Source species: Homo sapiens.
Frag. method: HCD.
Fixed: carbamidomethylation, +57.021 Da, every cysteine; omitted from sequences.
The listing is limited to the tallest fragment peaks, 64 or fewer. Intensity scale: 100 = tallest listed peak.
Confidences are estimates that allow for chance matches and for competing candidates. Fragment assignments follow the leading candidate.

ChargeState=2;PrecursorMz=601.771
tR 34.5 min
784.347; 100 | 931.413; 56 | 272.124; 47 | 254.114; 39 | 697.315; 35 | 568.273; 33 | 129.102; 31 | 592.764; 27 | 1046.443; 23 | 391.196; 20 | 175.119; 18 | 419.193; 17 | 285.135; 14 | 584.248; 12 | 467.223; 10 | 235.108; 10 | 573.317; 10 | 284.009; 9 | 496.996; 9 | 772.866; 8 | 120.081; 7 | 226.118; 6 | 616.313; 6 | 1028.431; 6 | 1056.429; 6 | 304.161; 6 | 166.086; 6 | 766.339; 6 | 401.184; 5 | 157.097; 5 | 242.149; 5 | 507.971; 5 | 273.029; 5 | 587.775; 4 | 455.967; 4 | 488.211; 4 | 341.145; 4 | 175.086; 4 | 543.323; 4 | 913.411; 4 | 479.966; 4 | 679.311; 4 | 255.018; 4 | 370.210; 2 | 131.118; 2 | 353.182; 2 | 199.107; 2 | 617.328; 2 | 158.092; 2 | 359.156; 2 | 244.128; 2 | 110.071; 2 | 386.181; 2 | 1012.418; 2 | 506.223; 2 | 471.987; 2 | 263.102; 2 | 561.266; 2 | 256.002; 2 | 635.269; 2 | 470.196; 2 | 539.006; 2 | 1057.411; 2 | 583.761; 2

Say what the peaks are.
175.119 y1 +R; 304.161 y2 +E; 467.223 y3 +Y; 568.273 y4 +T; 697.315 y5 +E; 784.347 y6 +S; 931.413 y7 +F; 1046.443 y8 +D; 1028.431 b8; 158.092 y1-NH3; 679.311 y5-H2O; 766.339 y6-H2O; 913.411 y7-H2O; 592.764 parent-H2O++; 235.108 int. FS; 263.102 int. DF; 120.081 imm. F

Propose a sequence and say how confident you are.
* RDFSETYER | highly likely